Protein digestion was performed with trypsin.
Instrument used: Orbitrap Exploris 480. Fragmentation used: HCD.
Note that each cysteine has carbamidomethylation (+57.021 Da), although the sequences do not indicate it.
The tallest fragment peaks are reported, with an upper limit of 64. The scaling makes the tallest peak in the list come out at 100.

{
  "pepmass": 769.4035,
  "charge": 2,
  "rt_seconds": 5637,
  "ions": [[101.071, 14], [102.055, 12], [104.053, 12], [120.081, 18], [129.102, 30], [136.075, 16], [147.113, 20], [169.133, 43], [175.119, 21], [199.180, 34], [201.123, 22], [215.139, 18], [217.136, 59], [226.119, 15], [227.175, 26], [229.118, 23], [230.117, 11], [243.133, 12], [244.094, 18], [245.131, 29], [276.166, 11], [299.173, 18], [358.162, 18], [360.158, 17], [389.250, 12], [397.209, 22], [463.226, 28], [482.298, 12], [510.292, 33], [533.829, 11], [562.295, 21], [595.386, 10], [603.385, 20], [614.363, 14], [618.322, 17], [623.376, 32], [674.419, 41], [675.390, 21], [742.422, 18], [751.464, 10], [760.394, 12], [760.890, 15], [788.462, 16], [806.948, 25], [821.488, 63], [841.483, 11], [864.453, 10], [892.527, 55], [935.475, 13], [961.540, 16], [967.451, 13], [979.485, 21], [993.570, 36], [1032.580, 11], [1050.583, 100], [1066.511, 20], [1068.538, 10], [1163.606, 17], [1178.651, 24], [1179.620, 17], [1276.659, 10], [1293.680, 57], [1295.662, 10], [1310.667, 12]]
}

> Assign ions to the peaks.
y1 +R 175.119
y2 +T 276.166
y3 +L 389.250
y5 +TL 603.385
y6 +A 674.419
y7 +F 821.488
y8 +A 892.527
y9 +T 993.570
y10 +G 1050.583
y11 +Q 1178.651
y12 +D 1293.680
b2 +LM 245.131
b3 +D 360.158
y10-H2O 1032.580
y12-NH3 1276.659
a2 217.136
prec-H2O^2 760.394
prec-NH3^2 760.890
internal-LL-CO 199.180
internal-TL 215.139
internal-LL 227.175
internal-DQ 244.094
imm(Q) 101.071
imm(M) 104.053
imm(F) 120.081

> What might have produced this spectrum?
LMDQGTAFATLLTR 0.99

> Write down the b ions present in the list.
b2 and b3.

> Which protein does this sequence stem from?
Translocation/assembly module TamB (DW712_16535, A0A414L671, Bacteroides intestinalis), residues 687 to 700 (shared; other genes: 2).

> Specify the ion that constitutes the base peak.
The peak at m/z 1050.583 is assigned to y10, which represents the last 10 residues (GTAFATLLTR), charge 1+.

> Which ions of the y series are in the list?
y1, y2, y3, y5, y6, y7, y8, y9, y10, y11 and y12.